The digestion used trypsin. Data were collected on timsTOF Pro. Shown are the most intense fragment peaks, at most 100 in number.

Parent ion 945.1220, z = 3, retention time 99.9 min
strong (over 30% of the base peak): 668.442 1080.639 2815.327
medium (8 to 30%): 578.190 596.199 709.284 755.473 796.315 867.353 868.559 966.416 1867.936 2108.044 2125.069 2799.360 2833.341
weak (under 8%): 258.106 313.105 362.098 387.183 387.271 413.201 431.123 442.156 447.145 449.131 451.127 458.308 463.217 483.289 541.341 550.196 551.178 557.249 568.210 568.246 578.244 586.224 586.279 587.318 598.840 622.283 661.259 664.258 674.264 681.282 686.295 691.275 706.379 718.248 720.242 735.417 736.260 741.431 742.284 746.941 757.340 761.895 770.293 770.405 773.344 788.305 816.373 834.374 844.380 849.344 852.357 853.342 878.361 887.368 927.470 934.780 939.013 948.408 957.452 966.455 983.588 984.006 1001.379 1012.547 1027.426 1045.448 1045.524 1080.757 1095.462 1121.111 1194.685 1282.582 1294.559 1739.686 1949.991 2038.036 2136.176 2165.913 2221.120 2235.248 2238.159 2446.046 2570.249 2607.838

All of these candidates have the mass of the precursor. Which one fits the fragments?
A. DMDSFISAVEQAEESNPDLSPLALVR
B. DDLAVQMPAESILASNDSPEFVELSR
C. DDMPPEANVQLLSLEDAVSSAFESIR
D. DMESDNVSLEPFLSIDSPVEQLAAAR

A - DMDSFISAVEQAEESNPDLSPLALVR. b and y ions matched to peaks: 24 for A, 1 for B, 1 for C and 0 for D.

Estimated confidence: very strong
Fragment annotation:
mz,ion
258.106,int. EQ
362.098,b3
387.183,int. SAVE
387.271,y3
413.201,int. PDLS
431.123,b4-H2O
449.131,b4
458.308,y4
463.217,int. DSFI
483.289,y9-H2O²⁺
578.190,b5-H2O
596.199,b5
668.442,y6
691.275,b6-H2O
709.284,b6
755.473,y7
761.895,y14-NH3²⁺
770.405,y14²⁺
796.315,b7
849.344,b8-H2O
867.353,b8
868.559,y8
948.408,b9-H2O
966.416,b9
983.588,y9
984.006,y18²⁺
1080.639,y10
1095.462,b10
1194.685,y11
1294.559,b12
1867.936,y17
1949.991,y18-NH3
2038.036,y19
2108.044,y20-NH3
2125.069,y20
2165.913,b20
2221.120,y21-NH3
2238.159,y21
2570.249,y24-NH3
2833.341,parent